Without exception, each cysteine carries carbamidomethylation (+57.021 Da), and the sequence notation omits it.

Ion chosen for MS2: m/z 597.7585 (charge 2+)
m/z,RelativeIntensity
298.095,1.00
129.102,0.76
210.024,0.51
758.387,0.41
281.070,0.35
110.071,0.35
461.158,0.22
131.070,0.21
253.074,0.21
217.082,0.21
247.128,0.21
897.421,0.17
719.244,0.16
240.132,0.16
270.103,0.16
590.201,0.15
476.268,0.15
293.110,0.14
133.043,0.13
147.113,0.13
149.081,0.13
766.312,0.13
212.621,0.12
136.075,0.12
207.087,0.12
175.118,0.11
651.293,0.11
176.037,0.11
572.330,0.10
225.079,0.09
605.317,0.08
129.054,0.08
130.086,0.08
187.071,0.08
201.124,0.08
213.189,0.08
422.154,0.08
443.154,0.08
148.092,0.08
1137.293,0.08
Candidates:
1) CHYEEKTDL | 0.99
Mods: only the fixed ones
Calculated monoisotopic mass: 1193.5023 Da
Matched intensity: 40%
Bonds covered: 5 of 8
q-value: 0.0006
Neutral mass: 1193.502 Da
Explained peaks: y2 = 247.128, y4 = 476.268, y5 = 605.317, y7 = 897.421, b2 = 298.095, b3 = 461.158, b4 = 590.201, b5 = 719.244, b3-H2O = 443.154, a1 = 133.043, a2 = 270.103, int(YEE) = 422.154, imm H = 110.071, imm Y = 136.075

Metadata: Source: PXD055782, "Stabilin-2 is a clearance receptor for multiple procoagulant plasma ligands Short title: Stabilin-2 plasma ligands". Material from Homo sapiens was analysed. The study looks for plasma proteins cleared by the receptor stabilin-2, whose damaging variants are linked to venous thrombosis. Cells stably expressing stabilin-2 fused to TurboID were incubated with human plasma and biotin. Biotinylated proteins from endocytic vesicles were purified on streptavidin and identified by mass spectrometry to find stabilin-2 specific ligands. The sample: material: cultured cells incubated with human plasma; treatment: human plasma and biotin (TurboID proximity labeling); extract: streptavidin pull-down of biotinylated proteins. The peptides result from digestion with trypsin. MS/MS on Q Exactive, fragmentation by HCD.